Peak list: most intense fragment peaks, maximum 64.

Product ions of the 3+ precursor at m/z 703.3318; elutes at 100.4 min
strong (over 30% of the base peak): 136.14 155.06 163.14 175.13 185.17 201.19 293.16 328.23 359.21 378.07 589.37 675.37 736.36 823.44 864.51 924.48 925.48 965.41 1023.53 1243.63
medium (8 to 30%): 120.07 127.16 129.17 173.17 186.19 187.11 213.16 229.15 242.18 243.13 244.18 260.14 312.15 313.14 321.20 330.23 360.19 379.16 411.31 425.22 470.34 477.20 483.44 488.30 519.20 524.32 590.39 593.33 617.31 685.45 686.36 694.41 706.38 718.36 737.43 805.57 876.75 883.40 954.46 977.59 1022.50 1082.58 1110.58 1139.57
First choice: (+42.01)-DYGVGSDVYSVTSFTELAR, probability 85%
PTMs: acetylation on the N-terminus | Theoretical neutral mass: 2106.9746 Da | Backbone bonds with an ion: 12 of 18 | Stretches of unproven order: D1-Y2, G5-Y9, L17-A18
Labelled peaks:
120.07 → imm(F)
136.14 → imm(Y)
175.13 → y(1)
229.15 → y(2)-NH3
293.16 → a(2)
321.20 → b(2)
359.21 → y(3)
378.07 → b(3)
379.16 → b(3) iso1
470.34 → y(4)-H2O
477.20 → b(4)
488.30 → y(4)
589.37 → y(5)
718.36 → y(6)-H2O or b(7)-H2O
736.36 → y(6)
737.43 → y(6) iso1
823.44 → y(7)
924.48 → y(8)
925.48 → y(8) iso1
1023.53 → y(9)
1110.58 → y(10)

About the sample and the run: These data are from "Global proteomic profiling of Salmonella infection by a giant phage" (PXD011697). The sample: organism: Salmonella enterica serovar Typhimurium; material: cells; medium: M9CA medium with glucose. Digestion: trypsin. Run on Orbitrap Fusion Lumos. Expect fragment mass errors of up to 0.5 m/z.